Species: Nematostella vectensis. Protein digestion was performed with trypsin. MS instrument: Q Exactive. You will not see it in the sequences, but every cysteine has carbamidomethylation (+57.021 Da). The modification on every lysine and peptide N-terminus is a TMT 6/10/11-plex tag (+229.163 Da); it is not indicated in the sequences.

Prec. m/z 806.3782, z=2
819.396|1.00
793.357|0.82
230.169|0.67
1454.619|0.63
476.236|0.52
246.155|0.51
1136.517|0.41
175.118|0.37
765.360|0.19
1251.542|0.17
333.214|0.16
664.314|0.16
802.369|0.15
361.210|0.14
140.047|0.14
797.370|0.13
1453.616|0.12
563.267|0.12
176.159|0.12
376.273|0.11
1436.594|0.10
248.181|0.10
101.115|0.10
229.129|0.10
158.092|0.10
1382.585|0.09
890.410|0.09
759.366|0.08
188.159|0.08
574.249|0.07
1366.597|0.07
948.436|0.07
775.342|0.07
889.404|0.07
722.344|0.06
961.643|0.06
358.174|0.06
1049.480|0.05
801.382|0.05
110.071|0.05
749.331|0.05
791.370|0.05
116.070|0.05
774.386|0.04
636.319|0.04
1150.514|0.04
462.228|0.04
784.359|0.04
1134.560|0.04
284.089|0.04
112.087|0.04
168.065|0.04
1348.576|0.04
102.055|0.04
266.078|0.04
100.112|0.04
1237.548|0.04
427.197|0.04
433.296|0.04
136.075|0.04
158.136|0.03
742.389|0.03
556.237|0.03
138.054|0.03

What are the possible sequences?
MDSTEPPYSEAR (very high)

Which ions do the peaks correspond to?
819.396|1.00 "y7"
793.357|0.82 "b5"
230.169|0.67 "tag ion"
1454.619|0.63 "?"
476.236|0.52 "b2"
246.155|0.51 "y2"
1136.517|0.41 "y10"
175.118|0.37 "y1"
765.360|0.19 "a5"
1251.542|0.17 "y11"
333.214|0.16 "a1"
664.314|0.16 "b4"
802.369|0.15 "y7-NH3"
361.210|0.14 "b1"
140.047|0.14 "?"
797.370|0.13 "precursor-H2O 2+"
1453.616|0.12 "?"
563.267|0.12 "b3"
176.159|0.12 "?"
376.273|0.11 "?"
1436.594|0.10 "?"
248.181|0.10 "?"
101.115|0.10 "?"
229.129|0.10 "y2-NH3"
158.092|0.10 "y1-NH3"
1382.585|0.09 "?"
890.410|0.09 "b6"
759.366|0.08 "?"
188.159|0.08 "?"
574.249|0.07 "internal PPYSE"
1366.597|0.07 "b10"
948.436|0.07 "y8"
775.342|0.07 "b5-H2O"
889.404|0.07 "?"
722.344|0.06 "y6"
961.643|0.06 "?"
358.174|0.06 "y3-NH3"
1049.480|0.05 "y9"
801.382|0.05 "y7-H2O"
110.071|0.05 "?"
749.331|0.05 "?"
791.370|0.05 "?"
116.070|0.05 "?"
774.386|0.04 "?"
636.319|0.04 "a4"
1150.514|0.04 "b8"
462.228|0.04 "y4"
784.359|0.04 "?"
1134.560|0.04 "?"
284.089|0.04 "?"
112.087|0.04 "imm R-NH3"
168.065|0.04 "?"
1348.576|0.04 "b10-H2O"
102.055|0.04 "imm E"
266.078|0.04 "?"
100.112|0.04 "?"
1237.548|0.04 "b9"
427.197|0.04 "?"
433.296|0.04 "?"
136.075|0.04 "imm Y"
158.136|0.03 "?"
742.389|0.03 "?"
556.237|0.03 "?"
138.054|0.03 "?"